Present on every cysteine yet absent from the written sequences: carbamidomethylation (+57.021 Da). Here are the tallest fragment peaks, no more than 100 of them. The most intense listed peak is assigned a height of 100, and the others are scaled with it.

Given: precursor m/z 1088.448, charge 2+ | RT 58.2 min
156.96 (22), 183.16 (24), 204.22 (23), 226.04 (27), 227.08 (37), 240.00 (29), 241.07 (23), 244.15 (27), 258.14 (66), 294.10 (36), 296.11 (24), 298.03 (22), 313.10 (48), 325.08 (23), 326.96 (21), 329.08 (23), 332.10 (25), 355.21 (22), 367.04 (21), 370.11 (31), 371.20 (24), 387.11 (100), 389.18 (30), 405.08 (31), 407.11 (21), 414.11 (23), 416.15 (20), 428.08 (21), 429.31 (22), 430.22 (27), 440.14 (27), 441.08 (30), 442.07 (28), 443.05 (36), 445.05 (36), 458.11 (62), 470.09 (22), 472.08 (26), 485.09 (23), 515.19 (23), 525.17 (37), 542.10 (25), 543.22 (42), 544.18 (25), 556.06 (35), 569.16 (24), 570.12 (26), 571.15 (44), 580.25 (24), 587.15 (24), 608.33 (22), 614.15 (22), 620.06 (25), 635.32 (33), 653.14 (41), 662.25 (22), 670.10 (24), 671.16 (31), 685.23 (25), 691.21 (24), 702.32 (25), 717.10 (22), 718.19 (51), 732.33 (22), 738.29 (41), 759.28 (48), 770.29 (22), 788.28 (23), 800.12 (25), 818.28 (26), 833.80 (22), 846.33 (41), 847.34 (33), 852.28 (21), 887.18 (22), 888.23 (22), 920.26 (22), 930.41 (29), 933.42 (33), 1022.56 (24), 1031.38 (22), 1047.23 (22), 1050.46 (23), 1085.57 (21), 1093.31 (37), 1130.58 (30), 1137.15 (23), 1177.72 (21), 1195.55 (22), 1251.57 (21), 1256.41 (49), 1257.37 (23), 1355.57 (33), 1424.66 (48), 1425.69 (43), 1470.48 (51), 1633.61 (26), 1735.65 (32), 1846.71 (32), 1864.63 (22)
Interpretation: SPQETYDVYCYVDHLDGD
Posterior probability: 99%
Alternatives: none found
Theoretical neutral mass: 2174.8739 Da; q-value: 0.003; Source protein: Versican core protein (VCAN, P13611); Specificity: one end was not made by the enzyme
Fragment matches: 556.06 -> y5, 671.16 -> y6, 770.29 -> y7, 933.42 -> y8, 1093.31 -> y9, 1256.41 -> y10, 1355.57 -> y11, 1470.48 -> y12, 1633.61 -> y13, 313.10 -> b3, 543.22 -> b5, 920.26 -> b8, 653.14 -> y6-H2O, 296.11 -> b3-NH3, 525.17 -> b5-H2O, 156.96 -> a2, 414.11 -> a4, 515.19 -> a5, 1257.37 -> y10 iso1

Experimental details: Sample species: Homo sapiens. Brain extracts (total solubilized or sarkosyl-insoluble) in Laemmli buffer, short SDS-PAGE stacking, in-gel trypsin digestion; nanoLC C18 4-40% gradient over 105 min, Orbitrap Fusion Lumos positive DDA, HCD, ion-trap MS/MS, label-free quantification. Sample details: material: post-mortem brain tissue. Proteolysis: trypsin. Fragmentation by HCD; spectra measured on Orbitrap Fusion Lumos. The fragment scans are low resolution (about ±0.5 m/z).